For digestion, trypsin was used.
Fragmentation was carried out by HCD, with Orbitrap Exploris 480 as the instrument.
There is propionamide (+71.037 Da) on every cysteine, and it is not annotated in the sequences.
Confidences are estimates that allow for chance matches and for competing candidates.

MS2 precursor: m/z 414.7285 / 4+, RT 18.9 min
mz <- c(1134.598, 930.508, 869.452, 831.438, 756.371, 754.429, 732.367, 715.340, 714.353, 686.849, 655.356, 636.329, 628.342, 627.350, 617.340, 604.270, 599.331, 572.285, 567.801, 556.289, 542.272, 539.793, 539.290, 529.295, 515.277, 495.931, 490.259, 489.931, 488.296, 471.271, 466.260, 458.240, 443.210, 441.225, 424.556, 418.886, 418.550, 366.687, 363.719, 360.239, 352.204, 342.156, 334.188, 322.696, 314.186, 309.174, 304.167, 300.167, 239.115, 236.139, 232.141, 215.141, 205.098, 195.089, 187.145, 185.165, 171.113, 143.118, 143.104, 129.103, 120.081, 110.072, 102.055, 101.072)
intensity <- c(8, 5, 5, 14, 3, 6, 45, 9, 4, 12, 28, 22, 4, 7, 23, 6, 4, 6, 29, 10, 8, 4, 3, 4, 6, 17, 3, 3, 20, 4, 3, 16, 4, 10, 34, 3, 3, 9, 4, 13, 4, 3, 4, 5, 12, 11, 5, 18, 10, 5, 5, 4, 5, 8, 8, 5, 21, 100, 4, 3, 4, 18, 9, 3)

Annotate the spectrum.
101.072 imm Q; 102.055 imm E; 110.072 imm H; 120.081 imm F; 129.103 y1-H2O; 143.118 a2; 171.113 b2; 187.145 internal LT-CO; 195.089 internal HG; 205.098 internal GF; 215.141 internal LT; 236.139 y4-NH3(2+); 239.115 internal TH; 300.167 y5-H2O(2+); 304.167 internal GFV; 309.174 y5(2+); 342.156 internal HGF; 360.239 y3; 366.687 y6(2+); 424.556 y11(3+); 441.225 internal HGFV; 443.210 internal THGF; 458.240 y12(3+); 471.271 y4-NH3; 488.296 y4; 495.931 y13(3+); 539.290 y9(2+); 539.793 y9(2+) M+1; 567.801 y10(2+); 599.331 y5-H2O; 617.340 y5; 636.329 y11(2+); 686.849 y12(2+); 714.353 y6-H2O; 715.340 y6-NH3; 732.367 y6; 831.438 y7; 930.508 y8; 1134.598 y10

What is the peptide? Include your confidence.
AVLTHGFVVDEQGRK
Confidence: 99%

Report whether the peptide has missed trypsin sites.
The number of missed sites is 1: after R14.

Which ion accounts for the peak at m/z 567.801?
m/z 567.801 = y10(2+); the last 10 residues (GFVVDEQGRK), charge 2+.

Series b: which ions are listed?
b2.

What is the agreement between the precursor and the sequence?
The theoretical m/z is 414.7271, which gives an error of +3.5 ppm.